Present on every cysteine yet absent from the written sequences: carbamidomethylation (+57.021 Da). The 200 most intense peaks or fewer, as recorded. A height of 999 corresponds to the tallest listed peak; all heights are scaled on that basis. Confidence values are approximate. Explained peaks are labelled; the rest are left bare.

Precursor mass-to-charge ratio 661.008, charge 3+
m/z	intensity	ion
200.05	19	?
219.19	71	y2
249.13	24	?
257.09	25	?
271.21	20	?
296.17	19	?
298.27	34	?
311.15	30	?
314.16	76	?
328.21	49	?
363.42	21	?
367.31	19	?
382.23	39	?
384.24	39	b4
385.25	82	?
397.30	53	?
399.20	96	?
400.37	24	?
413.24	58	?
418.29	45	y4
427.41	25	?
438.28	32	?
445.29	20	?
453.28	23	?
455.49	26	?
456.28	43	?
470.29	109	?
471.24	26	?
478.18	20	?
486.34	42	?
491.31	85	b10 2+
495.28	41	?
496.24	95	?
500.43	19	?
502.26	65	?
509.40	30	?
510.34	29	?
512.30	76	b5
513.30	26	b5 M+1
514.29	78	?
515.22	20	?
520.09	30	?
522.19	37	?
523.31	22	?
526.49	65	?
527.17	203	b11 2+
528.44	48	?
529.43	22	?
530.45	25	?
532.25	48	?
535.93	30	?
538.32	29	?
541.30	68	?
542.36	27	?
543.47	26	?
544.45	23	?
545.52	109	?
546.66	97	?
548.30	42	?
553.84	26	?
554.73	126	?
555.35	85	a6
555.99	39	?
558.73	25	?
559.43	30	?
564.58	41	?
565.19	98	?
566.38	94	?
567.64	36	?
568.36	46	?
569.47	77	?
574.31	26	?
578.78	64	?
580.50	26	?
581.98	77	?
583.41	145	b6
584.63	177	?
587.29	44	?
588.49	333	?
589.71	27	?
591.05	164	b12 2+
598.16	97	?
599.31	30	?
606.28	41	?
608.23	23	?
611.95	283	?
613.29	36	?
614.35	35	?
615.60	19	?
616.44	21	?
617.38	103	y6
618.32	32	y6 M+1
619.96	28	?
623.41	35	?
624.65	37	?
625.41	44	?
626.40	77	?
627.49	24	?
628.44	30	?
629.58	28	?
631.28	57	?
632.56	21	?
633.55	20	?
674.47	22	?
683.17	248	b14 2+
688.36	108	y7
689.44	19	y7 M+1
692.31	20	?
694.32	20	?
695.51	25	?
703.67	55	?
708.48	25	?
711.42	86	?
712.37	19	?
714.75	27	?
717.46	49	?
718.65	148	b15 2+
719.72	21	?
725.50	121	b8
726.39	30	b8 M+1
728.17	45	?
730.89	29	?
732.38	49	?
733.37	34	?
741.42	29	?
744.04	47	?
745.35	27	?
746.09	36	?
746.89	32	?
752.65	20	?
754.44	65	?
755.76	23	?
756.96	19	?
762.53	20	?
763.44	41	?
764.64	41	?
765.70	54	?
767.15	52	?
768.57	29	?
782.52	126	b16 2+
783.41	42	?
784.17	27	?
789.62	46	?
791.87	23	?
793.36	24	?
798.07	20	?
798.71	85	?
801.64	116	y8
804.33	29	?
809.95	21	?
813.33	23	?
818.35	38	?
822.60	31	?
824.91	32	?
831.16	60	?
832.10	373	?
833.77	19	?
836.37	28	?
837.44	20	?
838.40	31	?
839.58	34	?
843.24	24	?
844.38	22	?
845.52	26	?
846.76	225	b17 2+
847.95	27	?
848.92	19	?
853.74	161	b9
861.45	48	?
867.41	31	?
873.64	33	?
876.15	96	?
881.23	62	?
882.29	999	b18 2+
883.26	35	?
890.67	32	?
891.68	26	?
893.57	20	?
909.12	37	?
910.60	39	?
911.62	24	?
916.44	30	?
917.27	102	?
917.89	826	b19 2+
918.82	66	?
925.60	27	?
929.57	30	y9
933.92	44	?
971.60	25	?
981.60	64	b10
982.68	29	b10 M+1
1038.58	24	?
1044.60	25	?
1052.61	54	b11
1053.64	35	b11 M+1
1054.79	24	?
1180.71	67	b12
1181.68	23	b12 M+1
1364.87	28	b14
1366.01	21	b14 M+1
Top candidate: LAAQQAAAQQAQLAAQQAAE (90%)
Mods: none | Molecular formula: C82H137N27O30 | Bonds covered: 15 of 19 | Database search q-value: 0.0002 | Organism: Schizosaccharomyces pombe | Stretches of unproven order: L1-Q4

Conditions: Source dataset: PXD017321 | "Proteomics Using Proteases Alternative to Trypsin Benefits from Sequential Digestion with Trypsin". Source organism: Schizosaccharomyces pombe OY26. Experimental condition: strain: oy26; material: whole cell lysate; extract: in-gel digest with GluC. The proteins underwent Glu-C digestion. Acquisition: CID on LTQ Orbitrap Elite. Expect fragment mass errors of up to 0.5 m/z.